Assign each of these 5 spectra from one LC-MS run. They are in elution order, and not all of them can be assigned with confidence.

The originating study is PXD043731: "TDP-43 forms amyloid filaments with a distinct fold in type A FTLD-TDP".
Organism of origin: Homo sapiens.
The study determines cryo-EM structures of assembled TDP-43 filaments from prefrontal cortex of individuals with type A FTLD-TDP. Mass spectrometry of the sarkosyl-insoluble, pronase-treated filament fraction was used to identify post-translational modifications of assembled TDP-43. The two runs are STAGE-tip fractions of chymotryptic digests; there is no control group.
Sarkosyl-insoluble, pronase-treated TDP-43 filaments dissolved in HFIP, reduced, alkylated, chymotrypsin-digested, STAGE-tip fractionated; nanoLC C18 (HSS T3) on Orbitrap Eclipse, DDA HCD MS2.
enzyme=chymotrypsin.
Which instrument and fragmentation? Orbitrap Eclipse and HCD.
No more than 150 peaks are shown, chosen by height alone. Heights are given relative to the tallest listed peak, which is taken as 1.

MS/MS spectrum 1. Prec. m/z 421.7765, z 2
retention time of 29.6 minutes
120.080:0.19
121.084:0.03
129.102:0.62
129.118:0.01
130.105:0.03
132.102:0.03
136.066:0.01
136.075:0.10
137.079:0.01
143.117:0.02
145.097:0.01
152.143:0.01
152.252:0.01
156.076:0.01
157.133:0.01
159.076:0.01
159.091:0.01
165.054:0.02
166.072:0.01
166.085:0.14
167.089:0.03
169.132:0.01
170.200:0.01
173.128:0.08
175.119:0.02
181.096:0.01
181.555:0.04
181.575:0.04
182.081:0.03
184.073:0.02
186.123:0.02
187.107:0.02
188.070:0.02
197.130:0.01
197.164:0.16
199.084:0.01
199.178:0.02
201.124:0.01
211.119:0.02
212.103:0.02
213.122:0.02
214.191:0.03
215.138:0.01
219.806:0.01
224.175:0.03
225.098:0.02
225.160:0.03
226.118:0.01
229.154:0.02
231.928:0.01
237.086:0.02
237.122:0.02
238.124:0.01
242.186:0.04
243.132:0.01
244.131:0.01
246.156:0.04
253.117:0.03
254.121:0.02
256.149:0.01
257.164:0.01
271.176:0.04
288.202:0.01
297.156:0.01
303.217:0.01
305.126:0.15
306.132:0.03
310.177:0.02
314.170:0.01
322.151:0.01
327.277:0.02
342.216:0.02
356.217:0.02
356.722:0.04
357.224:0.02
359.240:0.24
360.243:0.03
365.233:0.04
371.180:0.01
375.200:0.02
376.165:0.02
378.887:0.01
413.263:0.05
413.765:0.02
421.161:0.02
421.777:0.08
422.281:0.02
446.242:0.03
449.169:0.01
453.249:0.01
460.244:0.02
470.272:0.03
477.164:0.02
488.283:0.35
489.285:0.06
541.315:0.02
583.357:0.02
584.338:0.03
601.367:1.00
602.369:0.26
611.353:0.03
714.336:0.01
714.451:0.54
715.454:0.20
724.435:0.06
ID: KIIEARL [high, 98%]
Precursor error: -0.1 ppm
Measured neutral mass: 841.538 Da
Ions assigned: 601.367 y5; 714.451 y6; 488.283 y4; 602.369 y5+i; 359.240 y3; 715.454 y6+i; 421.777 p(2+); 489.285 y4+i; 413.263 p-17(2+); 242.186 b2; 271.176 y2-17; 470.272 y4-18; 214.191 a2; 224.175 b2-18; 225.160 b2-17; 360.243 y3+i; 584.338 y5-17; 132.102 y1; 413.765 p-17(2+)+i; 422.281 p(2+)+i; 583.357 y5-18; 342.216 y3-17; 356.217 internal IIE; 327.277 a3; 215.138 internal IE-28; 288.202 y2; 243.132 internal IE; 314.170 internal IEA

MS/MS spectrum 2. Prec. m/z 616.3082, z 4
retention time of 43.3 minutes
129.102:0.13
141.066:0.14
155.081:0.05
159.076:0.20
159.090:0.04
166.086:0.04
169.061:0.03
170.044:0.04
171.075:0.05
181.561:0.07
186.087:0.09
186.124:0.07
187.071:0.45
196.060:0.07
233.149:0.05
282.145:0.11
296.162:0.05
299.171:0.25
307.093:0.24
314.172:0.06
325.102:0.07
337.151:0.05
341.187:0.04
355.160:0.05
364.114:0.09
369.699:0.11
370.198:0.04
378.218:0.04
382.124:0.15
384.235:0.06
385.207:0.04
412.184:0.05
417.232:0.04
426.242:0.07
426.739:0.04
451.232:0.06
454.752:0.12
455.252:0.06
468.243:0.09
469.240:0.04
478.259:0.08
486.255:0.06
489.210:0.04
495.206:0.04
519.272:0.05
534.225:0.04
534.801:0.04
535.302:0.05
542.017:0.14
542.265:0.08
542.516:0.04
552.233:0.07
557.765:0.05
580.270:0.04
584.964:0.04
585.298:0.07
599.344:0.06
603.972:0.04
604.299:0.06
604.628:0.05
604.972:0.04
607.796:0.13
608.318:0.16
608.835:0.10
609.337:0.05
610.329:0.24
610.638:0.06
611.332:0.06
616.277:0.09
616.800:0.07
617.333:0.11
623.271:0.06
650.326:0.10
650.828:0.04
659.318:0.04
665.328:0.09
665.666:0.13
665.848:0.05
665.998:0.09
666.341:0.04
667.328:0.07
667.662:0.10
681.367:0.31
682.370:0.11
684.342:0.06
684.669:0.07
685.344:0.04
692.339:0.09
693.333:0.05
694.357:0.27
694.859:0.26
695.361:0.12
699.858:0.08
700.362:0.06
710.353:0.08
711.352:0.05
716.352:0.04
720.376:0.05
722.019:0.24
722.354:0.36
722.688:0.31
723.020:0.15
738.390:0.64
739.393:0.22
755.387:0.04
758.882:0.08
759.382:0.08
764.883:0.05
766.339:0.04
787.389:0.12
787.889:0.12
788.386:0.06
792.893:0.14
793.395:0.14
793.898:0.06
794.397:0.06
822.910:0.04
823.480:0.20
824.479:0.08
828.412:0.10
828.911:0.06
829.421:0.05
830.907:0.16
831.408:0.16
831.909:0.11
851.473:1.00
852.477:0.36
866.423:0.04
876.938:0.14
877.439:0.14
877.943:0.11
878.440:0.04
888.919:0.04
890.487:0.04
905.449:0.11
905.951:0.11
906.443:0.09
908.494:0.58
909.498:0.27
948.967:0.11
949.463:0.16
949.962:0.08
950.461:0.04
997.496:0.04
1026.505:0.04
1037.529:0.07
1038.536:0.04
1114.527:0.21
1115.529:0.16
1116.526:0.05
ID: QGLP[Oxidation]GPSGPAGEVGKP[Oxidation]GERGLHGEF [medium, 75%]
Measured neutral mass: 2461.204 Da
Ions assigned: 722.354 y22(3+)+i; 722.688 y22(3+)+2i; 299.171 b3; 722.019 y22(3+); 1114.527 y10; 949.463 y19(2+)+i; 1115.529 y10+i; 723.020 y22(3+)+3i; 792.893 y15(2+); 877.439 y17(2+)+i; 876.938 y17(2+); 793.395 y15(2+)+i; 665.666 y20(3+)+i; 905.449 y18(2+); 948.967 y19(2+); 905.951 y18(2+)+i; 877.943 y17(2+)+2i; 282.145 b3-17; 650.326 y12(2+); 828.412 y16(2+); 665.998 y20(3+)+2i; 186.087 b2; 665.328 y20(3+); 692.339 b8-18; 710.353 b8; 699.858 y13(2+); 949.962 y19(2+)+2i; 585.298 y17(3+)+i; 828.911 y16(2+)+i; 684.342 y21(3+); 793.898 y15(2+)+2i; 700.362 y13(2+)+i; 451.232 b5-18; 794.397 y15(2+)+3i; 355.160 internal P[Oxidation]GPS; 711.352 b8+i; 557.765 y10(2+); 412.184 internal P[Oxidation]GPSG; 1116.526 y10+2i; 665.848 b15-18(2+); 666.341 b15-17(2+); 584.964 y17(3+); 650.828 y12(2+)+i; 603.972 y18(3+); 469.240 b5; 950.461 y19(2+)+3i; 489.210 y4; 997.496 y20(2+); 878.440 y17(2+)+3i; 659.318 y6; 166.086 y1; 169.061 b2-17

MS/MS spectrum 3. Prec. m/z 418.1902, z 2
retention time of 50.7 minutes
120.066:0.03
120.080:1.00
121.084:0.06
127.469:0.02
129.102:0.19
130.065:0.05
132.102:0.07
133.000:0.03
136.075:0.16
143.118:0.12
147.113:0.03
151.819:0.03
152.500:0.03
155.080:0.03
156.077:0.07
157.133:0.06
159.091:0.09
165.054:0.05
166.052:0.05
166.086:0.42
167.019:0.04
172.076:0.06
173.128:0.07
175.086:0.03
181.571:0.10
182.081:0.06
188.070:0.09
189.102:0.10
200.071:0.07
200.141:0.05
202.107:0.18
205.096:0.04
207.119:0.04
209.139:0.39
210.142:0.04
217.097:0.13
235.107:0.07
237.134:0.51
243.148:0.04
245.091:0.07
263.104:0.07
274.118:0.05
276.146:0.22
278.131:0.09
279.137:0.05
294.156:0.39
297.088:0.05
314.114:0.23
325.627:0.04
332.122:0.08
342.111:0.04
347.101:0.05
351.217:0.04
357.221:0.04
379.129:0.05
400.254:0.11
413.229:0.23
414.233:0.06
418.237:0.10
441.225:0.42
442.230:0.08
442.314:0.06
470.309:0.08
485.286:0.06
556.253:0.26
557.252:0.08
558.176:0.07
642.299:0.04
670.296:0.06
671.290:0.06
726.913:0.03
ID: HVGFDNF [high, 98%]
Precursor error: -0.2 ppm
Measured neutral mass: 834.366 Da
Ions assigned: 120.080 imm. F; 237.134 b2; 441.225 b4; 166.086 y1; 209.139 a2; 294.156 b3; 556.253 b5; 413.229 a4; 276.146 b3-18; 557.252 b5+i; 442.230 b4+i; 263.104 y2-17; 121.084 imm. F+i; 414.233 a4+i; 670.296 b6; 205.096 internal GF; 210.142 a2+i; 642.299 a6

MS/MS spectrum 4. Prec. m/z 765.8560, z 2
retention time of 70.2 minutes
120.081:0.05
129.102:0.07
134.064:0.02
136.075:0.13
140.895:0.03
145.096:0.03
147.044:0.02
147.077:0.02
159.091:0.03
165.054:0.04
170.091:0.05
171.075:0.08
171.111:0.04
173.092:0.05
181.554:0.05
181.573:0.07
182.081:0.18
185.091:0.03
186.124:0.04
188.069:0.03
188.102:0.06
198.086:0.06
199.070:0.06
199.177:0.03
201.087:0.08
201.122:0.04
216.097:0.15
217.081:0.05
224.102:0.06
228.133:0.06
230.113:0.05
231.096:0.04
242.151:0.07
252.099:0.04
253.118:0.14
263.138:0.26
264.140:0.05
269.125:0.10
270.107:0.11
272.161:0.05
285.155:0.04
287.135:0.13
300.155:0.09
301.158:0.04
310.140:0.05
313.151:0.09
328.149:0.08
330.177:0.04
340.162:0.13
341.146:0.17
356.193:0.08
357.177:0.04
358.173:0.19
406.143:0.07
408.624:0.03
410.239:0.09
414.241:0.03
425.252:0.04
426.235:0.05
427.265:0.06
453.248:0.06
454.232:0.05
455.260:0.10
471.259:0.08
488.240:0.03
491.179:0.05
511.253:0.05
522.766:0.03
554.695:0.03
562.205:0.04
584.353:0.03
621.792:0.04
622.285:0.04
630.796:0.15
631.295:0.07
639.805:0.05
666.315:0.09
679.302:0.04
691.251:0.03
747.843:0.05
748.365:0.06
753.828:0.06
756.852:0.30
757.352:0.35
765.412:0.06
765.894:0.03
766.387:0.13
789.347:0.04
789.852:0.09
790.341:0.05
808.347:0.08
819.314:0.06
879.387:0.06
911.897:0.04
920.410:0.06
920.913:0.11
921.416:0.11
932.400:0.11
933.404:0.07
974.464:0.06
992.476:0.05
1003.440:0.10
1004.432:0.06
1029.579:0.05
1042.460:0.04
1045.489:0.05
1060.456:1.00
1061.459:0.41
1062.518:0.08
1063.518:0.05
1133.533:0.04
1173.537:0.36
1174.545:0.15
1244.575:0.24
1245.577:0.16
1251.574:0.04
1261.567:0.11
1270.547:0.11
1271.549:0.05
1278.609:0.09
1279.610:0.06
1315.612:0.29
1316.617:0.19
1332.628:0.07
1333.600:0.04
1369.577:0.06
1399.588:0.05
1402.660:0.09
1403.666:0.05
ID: QSAAIGALQEASEAY and a sodium ion in place of a proton (+21.982 Da), position not fixed by the fragments [fairly high, 90%]
Measured neutral mass: 1529.697 Da
Ions assigned: 1060.456 y10; 1061.459 y10+i; 1173.537 y11; 757.352 p-17(2+); 756.852 p-18(2+); 1315.612 y13; 1244.575 y12; 1316.617 y13+i; 358.173 b4; 182.081 y1; 341.146 b4-17; 1245.577 y12+i; 1174.545 y11+i; 216.097 b2; 253.118 y2; 136.075 imm. Y; 287.135 b3; 340.162 b4-18; 1261.567 b13-17; 270.107 b3-17; 932.400 y8; 269.125 b3-18; 1003.440 y9; 1278.609 b13; 1402.660 y14; 471.259 b5; 201.087 internal EA; 242.151 internal LQ; 933.404 y8+i; 198.086 b2-18; 819.314 y7; 453.248 b5-18; 199.070 b2-17; 1279.610 b13+i; 188.102 a2; 491.179 y4; 230.113 internal SAA; 1403.666 y14+i; 173.092 internal EA-28; 454.232 b5-17; 511.253 b6-17; 1042.460 y10-18; 330.177 a4; 171.111 internal IG; 562.205 y5; 691.251 y6

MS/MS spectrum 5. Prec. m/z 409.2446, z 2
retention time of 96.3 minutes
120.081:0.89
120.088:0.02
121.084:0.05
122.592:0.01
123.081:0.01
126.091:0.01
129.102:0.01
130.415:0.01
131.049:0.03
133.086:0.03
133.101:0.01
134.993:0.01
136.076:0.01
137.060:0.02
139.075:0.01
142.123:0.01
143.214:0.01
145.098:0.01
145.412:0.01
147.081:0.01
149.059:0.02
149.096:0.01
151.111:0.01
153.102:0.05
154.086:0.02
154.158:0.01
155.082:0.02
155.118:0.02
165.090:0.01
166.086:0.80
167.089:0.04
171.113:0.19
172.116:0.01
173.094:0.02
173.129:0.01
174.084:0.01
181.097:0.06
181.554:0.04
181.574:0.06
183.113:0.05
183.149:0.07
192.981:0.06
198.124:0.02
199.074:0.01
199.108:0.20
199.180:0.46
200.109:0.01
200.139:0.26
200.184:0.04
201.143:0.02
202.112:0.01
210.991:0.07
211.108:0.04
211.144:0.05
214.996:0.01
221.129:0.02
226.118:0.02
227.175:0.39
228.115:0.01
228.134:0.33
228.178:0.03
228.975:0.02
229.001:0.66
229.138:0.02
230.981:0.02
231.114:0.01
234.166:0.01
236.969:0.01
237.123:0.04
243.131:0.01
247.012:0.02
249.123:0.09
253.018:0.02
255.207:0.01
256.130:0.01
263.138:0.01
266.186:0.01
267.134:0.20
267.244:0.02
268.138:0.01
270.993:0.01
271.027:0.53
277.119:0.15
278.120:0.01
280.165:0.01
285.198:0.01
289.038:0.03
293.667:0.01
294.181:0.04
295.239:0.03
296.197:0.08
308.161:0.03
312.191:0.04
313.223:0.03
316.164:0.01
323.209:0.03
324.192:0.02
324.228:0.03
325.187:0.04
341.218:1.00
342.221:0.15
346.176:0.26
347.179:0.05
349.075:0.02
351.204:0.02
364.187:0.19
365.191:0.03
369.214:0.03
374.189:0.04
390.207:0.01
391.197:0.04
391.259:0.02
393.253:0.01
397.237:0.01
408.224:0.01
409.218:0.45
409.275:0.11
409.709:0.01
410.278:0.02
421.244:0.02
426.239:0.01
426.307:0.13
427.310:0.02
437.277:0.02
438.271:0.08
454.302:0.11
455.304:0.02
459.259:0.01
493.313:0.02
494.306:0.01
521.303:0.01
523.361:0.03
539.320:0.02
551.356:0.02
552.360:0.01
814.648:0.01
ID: LNIIPTF [low, 50%]; ILNLPTF [very low, 30%]
Measured neutral mass: 816.475 Da
Ions assigned for the first candidate: 341.218 b3; 120.081 imm. F; 166.086 y1; 199.180 internal II-28; 227.175 internal II; 228.134 b2; 346.176 y3-18; 200.139 a2; 199.108 internal PT; 267.134 y2; 364.187 y3; 171.113 internal PT-28; 342.221 b3+i; 426.307 a4; 454.302 b4; 249.123 y2-18; 438.271 internal NIIP; 183.149 internal IP-28; 181.097 internal PT-18; 211.144 internal IP; 121.084 imm. F+i; 347.179 y3-18+i; 294.181 internal IPT-18; 167.089 y1+i; 200.184 internal II-28+i; 312.191 internal IPT; 211.108 b2-17; 365.191 y3+i; 523.361 a5; 313.223 a3; 228.178 internal II+i; 324.228 internal IIP; 323.209 b3-18; 551.356 b5; 455.304 b4+i; 324.192 b3-17; 201.143 a2+i; 427.310 a4+i; 437.277 b4-17; 268.138 y2+i; 200.109 internal PT+i; 459.259 y4-18; 552.360 b5+i; 172.116 internal PT-28+i